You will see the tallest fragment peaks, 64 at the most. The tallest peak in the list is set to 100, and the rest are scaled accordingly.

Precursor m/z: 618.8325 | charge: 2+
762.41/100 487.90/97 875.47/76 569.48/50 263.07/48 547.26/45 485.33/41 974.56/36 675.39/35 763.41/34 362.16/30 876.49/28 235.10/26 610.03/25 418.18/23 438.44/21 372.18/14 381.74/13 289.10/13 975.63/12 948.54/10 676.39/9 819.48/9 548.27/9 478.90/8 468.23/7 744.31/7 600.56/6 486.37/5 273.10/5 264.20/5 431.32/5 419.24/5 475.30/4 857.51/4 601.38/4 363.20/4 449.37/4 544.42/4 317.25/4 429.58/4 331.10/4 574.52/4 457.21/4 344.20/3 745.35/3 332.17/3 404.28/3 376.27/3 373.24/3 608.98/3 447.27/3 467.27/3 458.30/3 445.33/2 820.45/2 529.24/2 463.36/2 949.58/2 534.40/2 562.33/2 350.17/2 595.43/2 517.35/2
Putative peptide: VYVLSKEEGGR 0.99
Modifications: none | Chemical formula: C54H89N15O18 | Calculated mass: 1235.6510 Da | Error: -0.4 ppm | Share of listed intensity explained: 84% | Backbone bonds with an ion: 8 of 10 | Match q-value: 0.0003 | Protein: Elongation factor Tu (tuf, P33166) | Observed mass: 1235.650 Da | Cleavage: one end was not made by the enzyme
Assignments:
| m/z | ion |
|---|---|
| 289.10 | y3 |
| 418.18 | y4 |
| 547.26 | y5 |
| 675.39 | y6 |
| 762.41 | y7 |
| 381.74 | y7^2 |
| 875.47 | y8 |
| 438.44 | y8^2 |
| 974.56 | y9 |
| 487.90 | y9^2 |
| 569.48 | y10^2 |
| 263.07 | b2 |
| 362.16 | b3 |
| 475.30 | b4 |
| 562.33 | b5 |
| 819.48 | b7 |
| 948.54 | b8 |
| 529.24 | y5-18 |
| 744.31 | y7-18 |
| 857.51 | y8-18 |
| 478.90 | y9-18^2 |
| 344.20 | b3-18 |
| 457.21 | b4-18 |
| 544.42 | b5-18 |
| 235.10 | a2 |
| 447.27 | a4 |
| 610.03 | p-18^2 |
| 363.20 | b3+i |
| 419.24 | y4+i |
| 548.27 | y5+i |
| 676.39 | y6+i |
| 763.41 | y7+i |
| 820.45 | b7+i |
| 876.49 | y8+i |
| 949.58 | b8+i |
| 975.63 | y9+i |

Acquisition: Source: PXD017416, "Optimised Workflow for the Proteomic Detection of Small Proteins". The material is from Bacillus subtilis subsp. subtilis str. 168. Sample details: strain: 168 trp+; material: cells (intracellular proteins); extract: Arg-C digest; method: LTQ Orbitrap Elite, CID. Fragment ions were generated by CID. Fragment m/z values are accurate only to about 0.5.